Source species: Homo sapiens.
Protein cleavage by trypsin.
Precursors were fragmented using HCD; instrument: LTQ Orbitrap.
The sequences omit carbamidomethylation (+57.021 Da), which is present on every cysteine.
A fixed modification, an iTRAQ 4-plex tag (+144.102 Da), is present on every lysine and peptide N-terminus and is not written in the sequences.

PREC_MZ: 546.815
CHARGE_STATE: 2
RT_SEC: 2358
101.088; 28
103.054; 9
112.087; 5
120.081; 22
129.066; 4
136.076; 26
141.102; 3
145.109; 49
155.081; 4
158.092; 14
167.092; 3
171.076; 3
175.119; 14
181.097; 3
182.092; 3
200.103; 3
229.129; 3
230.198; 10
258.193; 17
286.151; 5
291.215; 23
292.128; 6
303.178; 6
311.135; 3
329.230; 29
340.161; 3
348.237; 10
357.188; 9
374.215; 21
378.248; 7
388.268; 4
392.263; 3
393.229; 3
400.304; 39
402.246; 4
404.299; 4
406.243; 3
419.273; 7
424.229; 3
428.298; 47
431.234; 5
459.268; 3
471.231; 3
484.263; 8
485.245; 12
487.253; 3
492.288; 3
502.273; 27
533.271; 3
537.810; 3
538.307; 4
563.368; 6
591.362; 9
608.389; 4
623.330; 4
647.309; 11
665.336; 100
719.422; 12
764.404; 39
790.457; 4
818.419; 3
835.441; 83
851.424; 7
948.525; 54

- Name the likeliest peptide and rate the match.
  * LAVYQAGAR [0.99]

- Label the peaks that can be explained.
  112.087 (imm R-NH3), 129.066 (internal AG), 136.076 (imm Y), 145.109 (whole tag), 158.092 (y(1)-NH3), 175.119 (y(1)), 200.103 (internal QA), 229.129 (y(2)-NH3), 230.198 (a(1)), 258.193 (b(1)), 286.151 (y(3)-NH3), 292.128 (internal YQ), 303.178 (y(3)), 329.230 (b(2)), 357.188 (y(4)-NH3), 374.215 (y(4)), 400.304 (a(3)), 428.298 (b(3)), 485.245 (y(5)-NH3), 502.273 (y(5)), 537.810 (p-H2O^2), 538.307 (p-NH3^2), 563.368 (a(4)), 591.362 (b(4)), 665.336 (y(6)), 719.422 (b(5)), 764.404 (y(7)), 790.457 (b(6)), 818.419 (y(8)-NH3), 835.441 (y(8))

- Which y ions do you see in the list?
  y1, y3, y4, y5, y6, y7 and y8.

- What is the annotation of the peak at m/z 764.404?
  m/z 764.404 is labelled y(7), which refers to the last 7 residues (VYQAGAR), charge 1+.